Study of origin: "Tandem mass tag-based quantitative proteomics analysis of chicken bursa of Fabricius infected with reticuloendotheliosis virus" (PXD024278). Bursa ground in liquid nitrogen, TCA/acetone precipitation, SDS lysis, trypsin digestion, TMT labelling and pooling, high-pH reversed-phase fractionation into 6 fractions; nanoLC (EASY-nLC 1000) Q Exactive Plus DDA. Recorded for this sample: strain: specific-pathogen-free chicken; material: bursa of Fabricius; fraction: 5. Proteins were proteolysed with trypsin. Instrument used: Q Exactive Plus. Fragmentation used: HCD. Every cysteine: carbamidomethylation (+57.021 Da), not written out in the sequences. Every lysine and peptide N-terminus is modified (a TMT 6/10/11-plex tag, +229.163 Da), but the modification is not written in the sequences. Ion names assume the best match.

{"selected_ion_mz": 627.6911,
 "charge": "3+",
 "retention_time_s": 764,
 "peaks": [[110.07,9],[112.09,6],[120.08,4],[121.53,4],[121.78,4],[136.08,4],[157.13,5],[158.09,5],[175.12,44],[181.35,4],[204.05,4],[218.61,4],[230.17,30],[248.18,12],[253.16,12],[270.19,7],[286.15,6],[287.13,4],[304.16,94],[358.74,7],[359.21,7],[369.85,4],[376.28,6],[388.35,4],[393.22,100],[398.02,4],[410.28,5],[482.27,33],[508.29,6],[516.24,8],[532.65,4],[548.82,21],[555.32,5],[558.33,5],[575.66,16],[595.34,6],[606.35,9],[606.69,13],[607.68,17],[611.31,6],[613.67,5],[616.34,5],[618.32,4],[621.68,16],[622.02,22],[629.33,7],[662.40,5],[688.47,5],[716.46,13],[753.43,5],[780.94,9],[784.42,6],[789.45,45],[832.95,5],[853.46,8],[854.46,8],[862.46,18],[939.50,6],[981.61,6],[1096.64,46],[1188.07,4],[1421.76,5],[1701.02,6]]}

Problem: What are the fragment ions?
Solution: 175.12 -> y1 +R; 304.16 -> y2 +E; 516.24 -> y4 +PD; 393.22 -> y6 2+ +LR; 508.29 -> y11 3+; 359.21 -> b1 +E; 716.46 -> b2 +K; 358.74 -> b2 2+; 981.61 -> b5 +PPA; 1096.64 -> b6 +D; 548.82 -> b6 2+; 789.45 -> b10 2+; 158.09 -> y1-NH3; 286.15 -> y2-H2O; 287.13 -> y2-NH3; 780.94 -> b10-NH3 2+; 688.47 -> a2; 621.68 -> precursor-H2O 3+; 622.02 -> precursor-NH3 3+; 270.19 -> LR internal; 482.27 -> DLRP internal; 112.09 -> immonium R-NH3; 230.17 -> intact tag

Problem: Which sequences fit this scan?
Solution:
#1 EKPPADLRPDER (99%)